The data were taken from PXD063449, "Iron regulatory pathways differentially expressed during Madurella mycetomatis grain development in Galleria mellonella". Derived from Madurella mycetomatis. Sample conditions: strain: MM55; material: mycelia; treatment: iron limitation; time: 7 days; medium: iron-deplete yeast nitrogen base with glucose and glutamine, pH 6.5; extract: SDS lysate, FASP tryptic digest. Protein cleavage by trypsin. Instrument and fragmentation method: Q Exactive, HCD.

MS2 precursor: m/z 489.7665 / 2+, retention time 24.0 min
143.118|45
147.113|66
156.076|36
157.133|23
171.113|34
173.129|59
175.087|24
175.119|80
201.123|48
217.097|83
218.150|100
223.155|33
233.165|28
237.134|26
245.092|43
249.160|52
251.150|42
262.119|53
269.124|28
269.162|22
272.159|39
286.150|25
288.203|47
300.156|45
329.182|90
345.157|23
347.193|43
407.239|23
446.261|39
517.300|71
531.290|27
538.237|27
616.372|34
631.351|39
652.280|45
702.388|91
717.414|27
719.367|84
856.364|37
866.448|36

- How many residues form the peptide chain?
  Peptide length = 9 residues.

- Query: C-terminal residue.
  Lysine (K).

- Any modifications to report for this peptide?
  None to report.

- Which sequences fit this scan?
  FNTVAVEAK
Confidence in the match: firm
Not ruled out: none

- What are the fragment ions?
  147.11 [y_1], 218.15 [y_2], 347.19 [y_3], 446.26 [y_4], 517.30 [y_5], 616.37 [y_6], 717.41 [y_7], 262.12 [b_2], 201.12 [y_2-NH3], 329.18 [y_3-H2O], 245.09 [b_2-NH3], 345.16 [b_3-H2O], 272.16 [int TVA], 300.16 [int AVE]